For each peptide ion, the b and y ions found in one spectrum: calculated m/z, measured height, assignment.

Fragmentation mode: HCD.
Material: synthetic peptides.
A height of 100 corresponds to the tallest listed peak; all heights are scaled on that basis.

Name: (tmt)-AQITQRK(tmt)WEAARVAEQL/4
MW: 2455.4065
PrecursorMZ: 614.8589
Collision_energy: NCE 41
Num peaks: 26
132.102 36 y1
260.160 7 y2
301.207 36 b1
428.943 7 b7³⁺
429.266 100 b2
464.282 14 b6²⁺
490.970 5 b8³⁺
533.984 29 b9³⁺
542.350 40 b3
557.663 14 b10³⁺
581.342 14 b11³⁺
605.346 5 y13³⁺
633.376 7 b12³⁺
639.029 5 y14³⁺
643.398 19 b4
715.410 10 y6
719.409 12 y16³⁺
733.092 14 b15³⁺
765.435 10 y11²⁺
771.456 7 b5
786.447 7 y7
857.484 21 y8
871.509 7 b11²⁺
927.557 10 b6
986.527 7 y9
1172.606 10 y10

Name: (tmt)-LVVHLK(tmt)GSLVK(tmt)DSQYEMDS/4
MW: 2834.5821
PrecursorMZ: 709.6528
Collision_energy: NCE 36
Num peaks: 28
106.050 14 y1
221.077 32 y2
339.729 17 b4²⁺
343.254 14 b1
352.117 10 y3
383.602 10 b6³⁺
396.271 2 b5²⁺
402.609 5 b7³⁺
431.620 12 b8³⁺
442.323 14 b2
469.315 7 b9³⁺
502.337 5 b10³⁺
541.391 24 b3
574.900 11 b6²⁺
603.410 3 b7²⁺
621.423 24 b11³⁺
646.926 5 b8²⁺
659.766 54 b12³⁺
678.450 10 b4
688.776 28 b13³⁺
703.468 8 b9²⁺
731.463 100 b14³⁺
753.003 5 b10²⁺
785.817 37 b15³⁺
791.534 3 b5
828.831 74 b16³⁺
872.511 7 b17³⁺
910.854 8 b18³⁺

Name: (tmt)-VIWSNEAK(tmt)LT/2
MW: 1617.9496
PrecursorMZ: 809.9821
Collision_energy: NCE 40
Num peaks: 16
329.239 100 b1
442.323 53 b2
590.407 11 y3
628.402 14 b3
661.445 11 y4
693.911 10 b8²⁺
715.434 7 b4
750.453 3 b9²⁺
790.487 5 y5
829.477 6 b5
904.530 5 y6
958.520 12 b6
991.562 10 y7
1029.557 7 b7
1177.641 7 y8
1290.725 4 y9

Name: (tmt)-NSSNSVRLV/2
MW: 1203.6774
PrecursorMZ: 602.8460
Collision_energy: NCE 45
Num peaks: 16
118.086 6 y1
231.170 19 y2
344.213 37 b1
387.271 18 y3
431.245 36 b2
486.340 14 y4
487.764 38 b7²⁺
518.277 34 b3
544.307 13 b8²⁺
573.372 14 y5
632.320 78 b4
687.415 6 y6
719.352 100 b5
774.447 11 y7
818.421 27 b6
861.479 20 y8

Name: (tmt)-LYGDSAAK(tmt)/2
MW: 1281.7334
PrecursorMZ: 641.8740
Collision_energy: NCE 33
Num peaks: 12
343.254 86 b1
376.276 43 y1
447.313 29 y2
506.318 43 b2
518.350 14 y3
605.382 100 y4
678.366 86 b4
765.398 14 b5
777.430 43 y6
836.435 14 b6
907.472 14 b7
940.494 71 y7

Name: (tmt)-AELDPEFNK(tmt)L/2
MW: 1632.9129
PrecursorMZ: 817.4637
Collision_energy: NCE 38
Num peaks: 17
301.207 15 b1
430.250 34 b2
489.360 9 y2
543.334 12 b3
603.403 10 y3
658.361 100 b4
750.471 11 y4
751.916 6 b9²⁺
755.414 2 b5
879.514 2 y5
884.456 7 b6
976.567 61 y6
1031.525 3 b7
1091.593 6 y7
1145.568 3 b8
1204.677 4 y8
1333.720 2 y9

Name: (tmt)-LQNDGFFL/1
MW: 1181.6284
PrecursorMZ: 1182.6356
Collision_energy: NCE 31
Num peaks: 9
279.170 3 y2
343.254 32 b1
471.313 34 b2
585.356 19 b3
700.383 100 b4
757.404 32 b5
840.389 2 y7
904.473 60 b6
1051.541 39 b7

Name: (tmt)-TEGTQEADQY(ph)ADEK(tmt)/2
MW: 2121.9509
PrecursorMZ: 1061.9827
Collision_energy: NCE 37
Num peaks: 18
331.218 33 b1
376.276 57 y1
460.260 41 b2
505.318 100 y2
517.282 17 b3
618.330 17 b4
620.345 20 y3
691.382 18 y4
746.388 19 b5
875.431 24 b6
934.412 5 y5
946.468 13 b7
1061.495 27 b8
1062.471 92 y6
1177.498 3 y7
1189.553 5 b9
1248.535 5 y8
1618.647 3 b12

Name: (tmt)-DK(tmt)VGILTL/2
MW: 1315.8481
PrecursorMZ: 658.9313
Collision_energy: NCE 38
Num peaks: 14
132.102 3 y1
233.150 16 y2
345.197 14 b1
346.234 1 y3
429.776 58 b4²⁺
486.318 100 b5²⁺
542.860 85 b6²⁺
593.384 33 b7²⁺
702.455 4 b2
801.523 3 b3
858.545 9 b4
971.629 9 b5
972.665 8 y7
1084.713 4 b6

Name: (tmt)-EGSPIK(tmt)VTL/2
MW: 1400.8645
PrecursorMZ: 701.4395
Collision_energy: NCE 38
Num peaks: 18
233.150 3 y2
332.218 4 y3
359.213 45 b1
416.234 21 b2
450.310 1 y6²⁺
503.266 51 b3
522.337 11 y8²⁺
535.834 100 b6²⁺
585.368 64 b7²⁺
600.319 2 b4
635.892 35 b8²⁺
689.476 23 y4
713.403 24 b5
802.560 2 y5
899.613 23 y6
986.645 6 y7
1043.666 16 y8
1070.661 2 b6